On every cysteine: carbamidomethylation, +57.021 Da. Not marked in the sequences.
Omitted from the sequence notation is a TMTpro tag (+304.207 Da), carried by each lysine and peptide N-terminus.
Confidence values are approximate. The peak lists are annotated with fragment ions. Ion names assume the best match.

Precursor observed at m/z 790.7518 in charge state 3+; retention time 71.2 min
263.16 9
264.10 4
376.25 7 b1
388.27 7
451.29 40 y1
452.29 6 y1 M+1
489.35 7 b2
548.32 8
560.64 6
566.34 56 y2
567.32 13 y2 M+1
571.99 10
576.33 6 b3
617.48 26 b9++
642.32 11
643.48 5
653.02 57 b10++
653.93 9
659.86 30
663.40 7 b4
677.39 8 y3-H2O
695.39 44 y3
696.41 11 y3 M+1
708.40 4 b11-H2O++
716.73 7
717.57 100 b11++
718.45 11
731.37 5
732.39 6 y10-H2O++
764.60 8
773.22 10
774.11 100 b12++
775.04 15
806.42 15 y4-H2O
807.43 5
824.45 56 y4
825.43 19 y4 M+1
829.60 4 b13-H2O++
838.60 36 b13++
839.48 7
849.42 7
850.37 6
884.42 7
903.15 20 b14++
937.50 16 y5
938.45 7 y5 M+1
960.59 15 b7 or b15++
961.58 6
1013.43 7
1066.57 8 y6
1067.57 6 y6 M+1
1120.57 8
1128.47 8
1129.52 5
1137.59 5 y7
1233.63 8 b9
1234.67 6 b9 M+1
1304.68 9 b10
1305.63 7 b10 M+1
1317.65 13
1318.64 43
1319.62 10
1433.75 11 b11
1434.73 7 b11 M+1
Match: ALSSEPACLAEIEEDK
Confidence: very strong
Chemical formula: C89[13C]14H170N20[15N]4O36S; Backbone bonds with an ion: 11 of 15; Source protein: DNA-dependent protein kinase catalytic subunit (PRKDC, P78527); Location: 3340-3355; Observed mass: 2369.234 Da; Cleavage: one end was not made by the enzyme; Stretches of unproven order: E5-L9

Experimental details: The sample analysed here came from Homo sapiens. Recorded for this sample: material: retina (macular punch inferior to fovea); mixed in multiplex: post-mortem interval 12 h and 18 h, 7 donors; fraction: high pH fraction 20% acetonitrile. For digestion, trypsin was used. Fragment spectra were generated by CID and measured on Orbitrap Eclipse. Fragment masses are of low resolution, good to about 0.5 m/z.